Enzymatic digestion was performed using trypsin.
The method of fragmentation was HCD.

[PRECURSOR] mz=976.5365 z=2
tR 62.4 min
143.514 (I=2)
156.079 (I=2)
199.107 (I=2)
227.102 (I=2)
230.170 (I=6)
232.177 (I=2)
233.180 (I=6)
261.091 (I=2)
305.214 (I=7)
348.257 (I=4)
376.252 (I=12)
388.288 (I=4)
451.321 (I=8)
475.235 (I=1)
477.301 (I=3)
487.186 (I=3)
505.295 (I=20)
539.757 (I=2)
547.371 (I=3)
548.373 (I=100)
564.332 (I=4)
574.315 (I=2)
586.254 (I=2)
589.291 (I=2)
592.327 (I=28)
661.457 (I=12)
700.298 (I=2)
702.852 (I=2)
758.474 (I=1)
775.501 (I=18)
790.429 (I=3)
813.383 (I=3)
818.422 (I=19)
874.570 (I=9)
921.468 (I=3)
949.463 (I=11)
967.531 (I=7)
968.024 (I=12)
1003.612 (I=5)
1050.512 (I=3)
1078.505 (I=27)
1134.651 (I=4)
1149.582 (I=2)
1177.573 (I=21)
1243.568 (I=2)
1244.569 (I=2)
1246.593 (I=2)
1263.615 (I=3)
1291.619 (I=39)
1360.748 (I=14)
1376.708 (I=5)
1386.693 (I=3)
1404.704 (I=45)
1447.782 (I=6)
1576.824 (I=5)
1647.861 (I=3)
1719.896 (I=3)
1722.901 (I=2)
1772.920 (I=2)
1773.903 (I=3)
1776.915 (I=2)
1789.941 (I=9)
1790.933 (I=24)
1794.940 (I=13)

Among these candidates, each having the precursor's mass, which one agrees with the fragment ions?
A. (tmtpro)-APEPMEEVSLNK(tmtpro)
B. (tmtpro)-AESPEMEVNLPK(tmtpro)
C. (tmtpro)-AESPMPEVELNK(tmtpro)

B.

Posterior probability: 99%
Explained peaks:
m/z 199.107: PE-CO internal
m/z 227.102: PE internal
m/z 261.091: EM internal
m/z 305.214: intact tag
m/z 348.257: a1
m/z 376.252: b1
m/z 451.321: y1
m/z 477.301: a2
m/z 487.186: PEME internal
m/z 505.295: b2
m/z 548.373: y2
m/z 564.332: a3
m/z 574.315: b3-H2O
m/z 586.254: PEMEV internal
m/z 592.327: b3
m/z 661.457: y3
m/z 700.298: PEMEVN internal
m/z 758.474: y4-NH3
m/z 775.501: y4
m/z 790.429: a5
m/z 818.422: b5
m/z 874.570: y5
m/z 921.468: a6
m/z 949.463: b6
m/z 967.531: parent-H2O²⁺
m/z 968.024: parent-NH3²⁺
m/z 1003.612: y6
m/z 1050.512: a7
m/z 1078.505: b7
m/z 1134.651: y7
m/z 1149.582: a8
m/z 1177.573: b8
m/z 1263.615: a9
m/z 1291.619: b9
m/z 1360.748: y9
m/z 1376.708: a10
m/z 1386.693: b10-H2O
m/z 1404.704: b10
m/z 1447.782: y10
m/z 1576.824: y11